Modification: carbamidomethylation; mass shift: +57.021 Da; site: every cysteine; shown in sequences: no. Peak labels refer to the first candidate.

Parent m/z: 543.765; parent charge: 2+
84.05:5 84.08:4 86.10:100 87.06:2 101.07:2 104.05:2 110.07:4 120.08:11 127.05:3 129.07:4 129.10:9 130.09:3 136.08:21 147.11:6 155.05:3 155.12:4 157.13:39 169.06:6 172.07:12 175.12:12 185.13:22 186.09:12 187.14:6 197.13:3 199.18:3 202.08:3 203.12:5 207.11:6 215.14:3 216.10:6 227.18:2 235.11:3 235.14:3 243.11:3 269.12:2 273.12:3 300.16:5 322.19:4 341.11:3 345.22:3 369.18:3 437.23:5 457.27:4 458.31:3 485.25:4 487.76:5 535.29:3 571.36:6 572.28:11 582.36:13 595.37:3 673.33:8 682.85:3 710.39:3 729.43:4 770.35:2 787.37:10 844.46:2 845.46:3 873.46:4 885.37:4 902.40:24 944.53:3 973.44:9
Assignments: y(1) +R (175.12); y(2) +F (322.19); y(3) +Y (485.25); y(4) +S (572.28); y(5) +T (673.33); y(6) +N (787.37); y(7) +D (902.40); y(8) +A (973.44); b(2) +LA (185.13); b(3) +D (300.16); y(6)-NH3 (770.35); y(7)-NH3 (885.37); a(2) (157.13); int NT (216.10); imm. L/I (86.10); imm. N (87.06); imm. F (120.08); imm. Y (136.08)
Peptide candidates:
  LADNTSYFR [near certain, 99%]
PTMs: none | Theoretical neutral mass: 1085.5142 Da | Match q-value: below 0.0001 | Neutral mass: 1085.515 Da

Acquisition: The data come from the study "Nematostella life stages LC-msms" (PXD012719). The analysed material came from Nematostella vectensis. The protease used was trypsin. The instrument in this experiment was Q Exactive; ions were fragmented by HCD.